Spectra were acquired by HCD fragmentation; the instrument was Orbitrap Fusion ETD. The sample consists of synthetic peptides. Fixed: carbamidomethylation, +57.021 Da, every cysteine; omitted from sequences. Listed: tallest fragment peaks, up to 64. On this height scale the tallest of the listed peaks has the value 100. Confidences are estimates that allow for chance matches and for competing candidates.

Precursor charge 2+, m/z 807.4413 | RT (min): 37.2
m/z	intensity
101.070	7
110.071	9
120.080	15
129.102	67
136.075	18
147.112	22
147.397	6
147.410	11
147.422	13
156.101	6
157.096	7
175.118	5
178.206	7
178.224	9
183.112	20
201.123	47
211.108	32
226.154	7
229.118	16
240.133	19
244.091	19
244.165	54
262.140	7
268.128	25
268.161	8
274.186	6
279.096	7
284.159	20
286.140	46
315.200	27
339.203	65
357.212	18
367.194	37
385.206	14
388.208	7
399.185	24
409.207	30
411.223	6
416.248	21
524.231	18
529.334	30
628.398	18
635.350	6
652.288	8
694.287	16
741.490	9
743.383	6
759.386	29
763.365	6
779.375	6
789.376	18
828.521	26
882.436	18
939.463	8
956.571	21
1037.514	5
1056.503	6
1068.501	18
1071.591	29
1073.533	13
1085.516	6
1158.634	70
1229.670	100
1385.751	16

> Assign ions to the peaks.
y12 1229.670; y11 1158.634; y1-H2O 129.102; y2 244.165; a2 201.123; b3 286.140; b4-H2O 367.194; b2-H2O 211.108; y5 529.334; y10 1071.591; y3 315.200; y8 828.521; b3-H2O 268.128; y1 147.112; y9 956.571; y4 416.248; int DQ 244.091; b11-NH3 1068.501; y6 628.398; a4 357.212; y14 1385.751; b2 229.118; b4 385.206; y7 741.490; int VG 157.096; y2-H2O 226.154; imm Q 101.070

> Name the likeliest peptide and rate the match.
  EVGVASDQSLVLTAPK [very strong]